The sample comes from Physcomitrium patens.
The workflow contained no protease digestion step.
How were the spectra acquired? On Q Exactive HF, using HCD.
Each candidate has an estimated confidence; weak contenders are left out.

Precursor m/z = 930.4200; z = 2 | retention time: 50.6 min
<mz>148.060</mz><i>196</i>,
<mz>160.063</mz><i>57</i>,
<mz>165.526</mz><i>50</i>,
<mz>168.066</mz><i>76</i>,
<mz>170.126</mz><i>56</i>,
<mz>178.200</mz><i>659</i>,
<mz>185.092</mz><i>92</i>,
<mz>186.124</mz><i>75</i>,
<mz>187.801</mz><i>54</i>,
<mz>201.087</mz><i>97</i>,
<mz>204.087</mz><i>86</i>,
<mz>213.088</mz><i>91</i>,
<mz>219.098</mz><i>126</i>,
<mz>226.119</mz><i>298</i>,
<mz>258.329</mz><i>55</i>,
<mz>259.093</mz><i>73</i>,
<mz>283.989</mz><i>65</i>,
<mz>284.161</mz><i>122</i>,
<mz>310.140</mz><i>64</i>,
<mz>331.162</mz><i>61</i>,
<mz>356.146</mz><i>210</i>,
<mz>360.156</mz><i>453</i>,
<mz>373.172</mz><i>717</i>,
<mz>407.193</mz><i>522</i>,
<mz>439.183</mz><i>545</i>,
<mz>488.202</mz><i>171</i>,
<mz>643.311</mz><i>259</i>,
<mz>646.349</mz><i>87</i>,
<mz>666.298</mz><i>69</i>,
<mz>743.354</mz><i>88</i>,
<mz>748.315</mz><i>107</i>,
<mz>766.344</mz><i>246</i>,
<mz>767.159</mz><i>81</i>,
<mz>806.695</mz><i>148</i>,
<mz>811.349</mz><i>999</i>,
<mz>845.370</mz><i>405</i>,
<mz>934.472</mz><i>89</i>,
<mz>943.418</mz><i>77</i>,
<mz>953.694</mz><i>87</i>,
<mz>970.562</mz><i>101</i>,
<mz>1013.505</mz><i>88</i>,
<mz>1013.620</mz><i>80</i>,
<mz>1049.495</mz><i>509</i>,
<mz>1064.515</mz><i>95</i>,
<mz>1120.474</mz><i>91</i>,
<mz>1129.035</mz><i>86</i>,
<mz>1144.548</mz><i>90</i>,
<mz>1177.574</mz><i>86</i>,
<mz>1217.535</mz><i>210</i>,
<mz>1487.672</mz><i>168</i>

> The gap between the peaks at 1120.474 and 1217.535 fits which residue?
The match is proline (P): gap 97.061, residue mass 97.053.

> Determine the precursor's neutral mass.
Mass (neutral) 1858.825 Da, computed as (m/z − 1.00728) × 2.

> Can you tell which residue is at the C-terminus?
Residue: glutamate (E).

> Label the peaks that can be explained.
148.060 y1, 185.092 b2, 213.088 DP internal, 226.119 PQ internal, 259.093 y2-NH3, 284.161 b3, 310.140 DPP internal, 356.146 y3-NH3, 360.156 PFD internal, 373.172 y3, 407.193 DPPP internal, 439.183 DPPE internal, 488.202 y4, 643.311 b6, 811.349 y7, 934.472 b9, 1049.495 b10, 1120.474 y10, 1217.535 y11, 1487.672 b14

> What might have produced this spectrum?
SPVPFDPPPDPPEDPQE
Chance of being right: 99%